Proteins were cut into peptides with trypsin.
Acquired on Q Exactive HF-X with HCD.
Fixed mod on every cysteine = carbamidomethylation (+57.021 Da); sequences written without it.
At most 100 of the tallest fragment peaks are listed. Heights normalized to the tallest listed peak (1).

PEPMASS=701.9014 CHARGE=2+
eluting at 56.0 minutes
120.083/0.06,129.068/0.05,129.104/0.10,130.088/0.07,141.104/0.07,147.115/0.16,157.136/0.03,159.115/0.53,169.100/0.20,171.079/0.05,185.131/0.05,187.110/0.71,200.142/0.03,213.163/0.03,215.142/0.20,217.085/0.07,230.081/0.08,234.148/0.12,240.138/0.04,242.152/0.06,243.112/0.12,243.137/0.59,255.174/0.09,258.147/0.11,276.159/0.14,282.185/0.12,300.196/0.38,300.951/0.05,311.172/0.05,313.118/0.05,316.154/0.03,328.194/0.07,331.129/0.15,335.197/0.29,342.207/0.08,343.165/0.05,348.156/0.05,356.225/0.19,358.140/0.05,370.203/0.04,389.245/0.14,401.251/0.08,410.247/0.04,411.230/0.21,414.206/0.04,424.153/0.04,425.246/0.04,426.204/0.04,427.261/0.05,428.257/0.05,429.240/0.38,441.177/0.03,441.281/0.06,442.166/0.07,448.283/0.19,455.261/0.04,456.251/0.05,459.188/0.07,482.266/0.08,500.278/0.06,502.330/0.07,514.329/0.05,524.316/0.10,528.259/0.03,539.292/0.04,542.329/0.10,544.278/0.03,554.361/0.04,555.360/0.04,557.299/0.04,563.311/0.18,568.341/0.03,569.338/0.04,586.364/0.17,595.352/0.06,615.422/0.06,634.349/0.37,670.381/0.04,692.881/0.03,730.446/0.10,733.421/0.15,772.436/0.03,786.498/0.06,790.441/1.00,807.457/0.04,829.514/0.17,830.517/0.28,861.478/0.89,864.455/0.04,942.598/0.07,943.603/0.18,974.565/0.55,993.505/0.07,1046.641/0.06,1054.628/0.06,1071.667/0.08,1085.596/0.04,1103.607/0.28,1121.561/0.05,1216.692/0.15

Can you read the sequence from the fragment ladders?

Taking the precursor at m/z 701.9014 with its charge of 2+, we get a neutral mass of 1401.788 Da.

The y ions, taken from the C-terminus, build up from water plus a proton (19.018):
y1 147.115: +128.097 = K
y2 234.148: +87.033 = S
y3 335.197: +101.049 = T
y4 448.283: +113.086 = L/I
y5 563.311: +115.028 = D
y6 634.349: +71.038 = A
y7 733.421: +99.072 = V
y8 790.441: +57.020 = G
y9 861.478: +71.037 = A
y10 974.565: +113.087 = L/I
y11 1103.607: +129.042 = E
y12 1216.692: +113.085 = L/I
Delta mass, final y ion to intact peptide (MH+): 186.10 = possibly S + V (order not shown)

b ladder from the N-terminus, baseline proton = 1.007:
b2 187.110: +186.103 = possibly S + V (order not shown)
b3 300.196: +113.086 = L/I
b4 429.240: +129.044 = E
b5 542.329: +113.089 = L/I
b? 670.381: +128.052 = possibly Q, or A + G (order not shown)

The steps fix {186.103}LELAGVADLTSK, where a mass stands for residues that they leave open. Read L as L or I.

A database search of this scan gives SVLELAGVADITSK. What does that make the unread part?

- SV: calculated 186.100, observed 186.103
Whole peptide: calculated 1401.772 Da, measured 1401.788.

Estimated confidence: 99%
Assigned peaks: 147.115 = y1+, 234.148 = y2+, 335.197 = y3+, 448.283 = y4+, 563.311 = y5+, 634.349 = y6+, 733.421 = y7+, 790.441 = y8+, 861.478 = y9+, 974.565 = y10+, 1103.607 = y11+, 1216.692 = y12+, 187.110 = b2+, 300.196 = b3+, 429.240 = b4+, 542.329 = b5+, 670.381 = b7+, 129.104 = y1-H2O+, 130.088 = y1-NH3+, 772.436 = y8-H2O+, 1085.596 = y11-H2O+, 169.100 = b2-H2O+, 282.185 = b3-H2O+, 411.230 = b4-H2O+, 524.316 = b5-H2O+, 595.352 = b6-H2O+, 159.115 = a2+, 514.329 = a5+, 129.068 = internal-AG, 157.136 = internal-LA-CO, 185.131 = internal-LA, 213.163 = internal-VL, 215.142 = internal-IT, 242.152 = internal-LAG, 243.137 = internal-LE, 342.207 = internal-VLE, 343.165 = internal-GVAD, 356.225 = internal-LEL, 427.261 = internal-LELA